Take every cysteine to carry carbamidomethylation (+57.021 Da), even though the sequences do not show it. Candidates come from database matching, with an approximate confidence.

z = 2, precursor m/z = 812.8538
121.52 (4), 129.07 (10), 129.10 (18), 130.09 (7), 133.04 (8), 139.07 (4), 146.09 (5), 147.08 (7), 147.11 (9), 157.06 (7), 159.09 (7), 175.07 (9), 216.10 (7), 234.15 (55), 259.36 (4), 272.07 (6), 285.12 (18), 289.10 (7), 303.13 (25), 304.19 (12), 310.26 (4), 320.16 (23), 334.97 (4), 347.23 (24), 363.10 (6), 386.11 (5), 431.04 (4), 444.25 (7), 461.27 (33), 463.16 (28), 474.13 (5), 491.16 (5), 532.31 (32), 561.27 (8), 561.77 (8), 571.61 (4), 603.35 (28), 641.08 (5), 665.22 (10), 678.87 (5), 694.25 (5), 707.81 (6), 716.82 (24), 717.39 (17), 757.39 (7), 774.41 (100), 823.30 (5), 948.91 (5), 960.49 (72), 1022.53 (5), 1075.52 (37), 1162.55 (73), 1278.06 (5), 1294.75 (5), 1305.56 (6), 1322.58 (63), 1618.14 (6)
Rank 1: SSQCSDWGNAANLSK - 0.99
Modifications: only the fixed ones
Monoisotopic mass: 1623.6947 Da
Cleavages seen: 13 of 14
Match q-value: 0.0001
From protein: Ribonuclease D (rnd, Q55641)
Position in protein: 142-156
Neutral mass: 1623.693 Da
Peak assignments: 129.10 is y1-H2O; 130.09 is y1-NH3; 133.04 is immonium C(cam); 147.08 is a2; 147.11 is y1; 157.06 is b2-H2O; 159.09 is immonium W; 175.07 is b2; 216.10 is int SQ; 234.15 is y2; 285.12 is b3-H2O; 289.10 is int QC; 303.13 is b3; 347.23 is y3; 363.10 is int CSD; 444.25 is y4-NH3; 461.27 is y4; 463.16 is b4; 532.31 is y5; 603.35 is y6; 665.22 is b6; 716.82 is y13-H2O^2; 717.39 is y7; 757.39 is y8-NH3; 774.41 is y8; 960.49 is y9; 1075.52 is y10; 1162.55 is y11; 1305.56 is y12-NH3; 1322.58 is y12

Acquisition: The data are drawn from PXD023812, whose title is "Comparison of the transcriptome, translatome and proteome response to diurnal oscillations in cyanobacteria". Sample source (organism): Synechocystis sp. PCC 6803 substr. GT-I. Recorded for this sample: strain: PCC 6803 substrain GT-I; material: cells; medium: BG-11; setting: turbidostat photobioreactor, artificial day-night light regime, 7% CO2. Protease for the digest: trypsin. Instrument and fragmentation method: Q Exactive HF, HCD.